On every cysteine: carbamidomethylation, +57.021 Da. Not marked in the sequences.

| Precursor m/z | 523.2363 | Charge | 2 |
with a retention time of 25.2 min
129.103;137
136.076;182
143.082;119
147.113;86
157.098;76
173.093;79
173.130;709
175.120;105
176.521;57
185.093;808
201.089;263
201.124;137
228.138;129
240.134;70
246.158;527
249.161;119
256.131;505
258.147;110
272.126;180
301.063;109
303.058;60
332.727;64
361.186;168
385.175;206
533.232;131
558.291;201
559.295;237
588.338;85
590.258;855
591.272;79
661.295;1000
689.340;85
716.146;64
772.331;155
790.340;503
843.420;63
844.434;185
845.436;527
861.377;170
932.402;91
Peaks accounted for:
661.30	y7
590.26	y6
185.09	b2
246.16	y2
256.13	b3
790.34	y8
201.09	internal AE
385.18	b4
272.13	internal AAE
861.38	y9
361.19	y3
772.33	y8-H2O
533.23	y5
228.14	a3
143.08	internal AA
175.12	y1
173.09	internal AE-CO
157.10	a2
Match: [Acetyl]-AAAEAGGDDAR (confidence 99%)
Modifications: acetylation on the N-terminus | Backbone bonds with an ion: 8 of 10 | Taxon: Homo sapiens | Measured neutral mass: 1044.458 Da | Residues the ladder does not order: A1-A2, G7-D8

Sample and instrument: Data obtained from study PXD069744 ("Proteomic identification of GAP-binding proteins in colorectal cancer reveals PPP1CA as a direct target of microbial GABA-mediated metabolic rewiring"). Sample origin: Homo sapiens. Sample conditions: strain: RKO; material: cell lysate; health: colorectal cancer; treatment: vehicle (DMSO). The sample was digested using trypsin. Note that the data were acquired on Orbitrap Fusion Lumos with HCD fragmentation.